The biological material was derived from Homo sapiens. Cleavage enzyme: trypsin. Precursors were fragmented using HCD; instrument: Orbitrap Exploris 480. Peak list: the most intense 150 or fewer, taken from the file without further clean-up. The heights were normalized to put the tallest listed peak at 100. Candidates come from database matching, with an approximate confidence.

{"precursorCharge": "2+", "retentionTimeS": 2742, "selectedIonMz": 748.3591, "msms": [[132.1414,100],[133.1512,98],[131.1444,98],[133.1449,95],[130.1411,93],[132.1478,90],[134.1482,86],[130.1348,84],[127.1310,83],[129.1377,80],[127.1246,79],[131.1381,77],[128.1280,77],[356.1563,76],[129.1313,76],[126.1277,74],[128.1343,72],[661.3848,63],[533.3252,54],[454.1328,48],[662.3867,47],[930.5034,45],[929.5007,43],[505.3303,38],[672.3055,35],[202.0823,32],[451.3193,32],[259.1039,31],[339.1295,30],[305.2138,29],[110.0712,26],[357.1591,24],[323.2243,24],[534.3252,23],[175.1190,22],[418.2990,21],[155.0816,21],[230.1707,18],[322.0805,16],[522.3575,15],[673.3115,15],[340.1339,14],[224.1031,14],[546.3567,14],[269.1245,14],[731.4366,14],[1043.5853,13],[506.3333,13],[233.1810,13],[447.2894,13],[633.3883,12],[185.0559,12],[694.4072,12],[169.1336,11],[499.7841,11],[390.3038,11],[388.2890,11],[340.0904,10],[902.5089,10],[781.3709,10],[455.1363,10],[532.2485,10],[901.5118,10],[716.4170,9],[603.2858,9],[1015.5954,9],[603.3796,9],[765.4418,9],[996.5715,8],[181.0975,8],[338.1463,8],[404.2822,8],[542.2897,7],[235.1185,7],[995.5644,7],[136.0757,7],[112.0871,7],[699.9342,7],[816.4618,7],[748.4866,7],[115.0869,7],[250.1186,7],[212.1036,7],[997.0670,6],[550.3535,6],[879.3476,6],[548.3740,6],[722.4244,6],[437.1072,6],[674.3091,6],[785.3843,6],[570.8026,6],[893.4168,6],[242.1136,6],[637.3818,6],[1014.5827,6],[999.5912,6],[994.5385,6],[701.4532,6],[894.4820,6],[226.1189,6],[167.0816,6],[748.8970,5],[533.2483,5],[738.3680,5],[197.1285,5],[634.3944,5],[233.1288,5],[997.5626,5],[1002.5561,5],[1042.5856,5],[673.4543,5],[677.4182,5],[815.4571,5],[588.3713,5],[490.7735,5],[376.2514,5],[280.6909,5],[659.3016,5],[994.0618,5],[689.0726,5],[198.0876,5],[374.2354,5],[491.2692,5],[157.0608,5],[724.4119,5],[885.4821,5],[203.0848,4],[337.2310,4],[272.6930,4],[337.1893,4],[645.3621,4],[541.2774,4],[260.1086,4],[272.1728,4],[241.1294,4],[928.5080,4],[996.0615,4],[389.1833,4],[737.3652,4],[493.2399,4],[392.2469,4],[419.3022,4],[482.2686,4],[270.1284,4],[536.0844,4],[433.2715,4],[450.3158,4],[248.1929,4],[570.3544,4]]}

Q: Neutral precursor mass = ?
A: M = (m/z − 1.00728) × 2 = 1494.704 Da.

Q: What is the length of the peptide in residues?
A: It contains 11 residues.

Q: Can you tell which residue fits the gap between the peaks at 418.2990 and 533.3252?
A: The observed gap, 115.0262, agrees with the residue mass of aspartate (D), 115.0269.

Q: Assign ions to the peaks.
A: 454.1328 (y4); 418.2990 (b1 +[TMTpro]-L); 533.3252 (b2 +D); 661.3848 (b3 +Q); 815.4571 (b5 +PG); 929.5007 (b6 +N); 1042.5856 (b7 +L); 202.0823 (y2-H3PO4); 259.1039 (y3-H3PO4); 356.1563 (y4-H3PO4); 437.1072 (y4-NH3); 390.3038 (a1); 505.3303 (a2); 633.3883 (a3); 901.5118 (a6); 269.1245 (internal-PGN); 322.0805 (internal-PGS[Phospho]); 305.2138 (whole tag); 126.1277 (reporter ion); 127.1246 (reporter ion); 127.1310 (reporter ion); 128.1280 (reporter ion); 128.1343 (reporter ion); 129.1313 (reporter ion); 129.1377 (reporter ion); 130.1348 (reporter ion); 130.1411 (reporter ion); 131.1381 (reporter ion); 131.1444 (reporter ion); 132.1414 (reporter ion); 132.1478 (reporter ion); 133.1449 (reporter ion); 133.1512 (reporter ion); 134.1482 (reporter ion); 203.0848 (y2-H3PO4 iso1); 260.1086 (y3-H3PO4 iso1); 270.1284 (internal-PGN iso1); 357.1591 (y4-H3PO4 iso1); 419.3022 (b1 iso1); 455.1363 (y4 iso1); 506.3333 (a2 iso1); 534.3252 (b2 iso1); 634.3944 (a3 iso1); 662.3867 (b3 iso1); 902.5089 (a6 iso1); 930.5034 (b6 iso1)

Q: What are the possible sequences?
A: [TMTpro]-LDQPGNLPGS[Phospho]N, probability 99%

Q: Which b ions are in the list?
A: b1, b2, b3, b5, b6 and b7.

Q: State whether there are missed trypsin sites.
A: Missed sites: 0.

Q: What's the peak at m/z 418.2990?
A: The ion b1 gives the peak at m/z 418.2990; it corresponds to the first residue (L), charge 1+.